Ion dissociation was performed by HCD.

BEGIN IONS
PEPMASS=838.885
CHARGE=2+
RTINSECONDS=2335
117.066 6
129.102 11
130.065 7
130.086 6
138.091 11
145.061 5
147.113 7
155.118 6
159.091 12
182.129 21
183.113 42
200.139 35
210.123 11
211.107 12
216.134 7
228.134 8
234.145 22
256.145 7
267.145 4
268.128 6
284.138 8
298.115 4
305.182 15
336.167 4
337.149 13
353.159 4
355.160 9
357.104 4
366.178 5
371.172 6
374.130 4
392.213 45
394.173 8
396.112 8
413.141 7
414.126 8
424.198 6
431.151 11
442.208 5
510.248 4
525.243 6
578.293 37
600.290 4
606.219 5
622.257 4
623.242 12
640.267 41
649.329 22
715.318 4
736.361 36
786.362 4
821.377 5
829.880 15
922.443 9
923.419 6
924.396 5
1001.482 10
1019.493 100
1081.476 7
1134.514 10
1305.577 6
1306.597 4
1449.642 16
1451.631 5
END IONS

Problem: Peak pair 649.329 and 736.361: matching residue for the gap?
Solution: Here the gap is 87.032, a match for serine (S) with its residue mass of 87.032.

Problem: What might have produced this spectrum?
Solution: QVGSGNDPWSAWSASK
Assignment confidence: 0.99

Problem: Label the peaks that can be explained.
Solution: [(117.066, "internal GS-CO"), (129.102, "y1-H2O"), (130.086, "y1-NH3"), (145.061, "internal GS"), (147.113, "y1"), (159.091, "immonium W"), (200.139, "a2"), (210.123, "b2-H2O"), (211.107, "b2-NH3"), (216.134, "y2-H2O"), (228.134, "b2"), (234.145, "y2"), (256.145, "internal PW-CO"), (267.145, "b3-H2O"), (268.128, "b3-NH3"), (284.138, "internal PW"), (305.182, "y3"), (353.159, "internal PWS-H2O"), (355.160, "b4-NH3"), (371.172, "internal PWS"), (374.130, "internal SGND"), (392.213, "y4"), (442.208, "internal PWSA"), (510.248, "y9++"), (525.243, "b6-H2O"), (578.293, "y5"), (640.267, "b7-H2O"), (649.329, "y6"), (715.318, "internal PWSAWS"), (736.361, "y7"), (829.880, "p-H2O++"), (922.443, "y8"), (1001.482, "y9-H2O"), (1019.493, "y9"), (1081.476, "b11-H2O"), (1134.514, "y10"), (1305.577, "y12"), (1449.642, "y14")]

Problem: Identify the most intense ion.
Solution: What appears at m/z 1019.493 is y9, namely the last 9 residues (PWSAWSASK), charge 1+.